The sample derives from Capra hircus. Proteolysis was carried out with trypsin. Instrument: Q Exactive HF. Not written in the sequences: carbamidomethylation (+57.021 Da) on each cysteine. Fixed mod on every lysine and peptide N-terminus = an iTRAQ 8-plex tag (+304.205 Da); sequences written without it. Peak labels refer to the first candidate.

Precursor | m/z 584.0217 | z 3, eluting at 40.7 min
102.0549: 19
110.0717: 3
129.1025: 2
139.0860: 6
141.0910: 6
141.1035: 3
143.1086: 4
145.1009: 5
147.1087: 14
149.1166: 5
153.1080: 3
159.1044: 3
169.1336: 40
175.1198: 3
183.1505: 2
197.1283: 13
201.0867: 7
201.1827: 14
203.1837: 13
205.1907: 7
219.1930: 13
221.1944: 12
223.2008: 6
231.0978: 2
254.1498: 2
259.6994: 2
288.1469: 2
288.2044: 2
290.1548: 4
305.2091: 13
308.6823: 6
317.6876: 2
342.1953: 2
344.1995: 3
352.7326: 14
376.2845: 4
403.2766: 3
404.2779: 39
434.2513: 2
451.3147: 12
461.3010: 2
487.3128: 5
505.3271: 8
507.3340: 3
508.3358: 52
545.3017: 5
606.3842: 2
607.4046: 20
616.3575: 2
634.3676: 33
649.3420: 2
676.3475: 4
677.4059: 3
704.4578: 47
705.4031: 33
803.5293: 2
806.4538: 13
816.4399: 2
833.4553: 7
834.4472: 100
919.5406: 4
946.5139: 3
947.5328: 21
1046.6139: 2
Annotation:
ion	m/z
y1	451.3147
y2	508.3358
y3	607.4046
y4	704.4578
y4++	352.7326
y5	803.5293
b1	404.2779
b2	505.3271
b3	634.3676
b4	705.4031
b5	834.4472
b6	947.5328
b2-H2O	487.3128
b3-H2O	616.3575
b5-H2O	816.4399
a1	376.2845
a4	677.4059
a5	806.4538
a6	919.5406
int. VP-CO	169.1336
int. VP	197.1283
int. EA	201.0867
int. TE	231.0978
int. PVG	254.1498
immonium E	102.0549
tag ion	305.2091
Sequence: VTEAEIVPVGK (99%)
Elemental formula: C65[13C]14H136N18[15N]2O23
Precursor mass error: -3.7 ppm
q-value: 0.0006
Observed mass: 1749.043 Da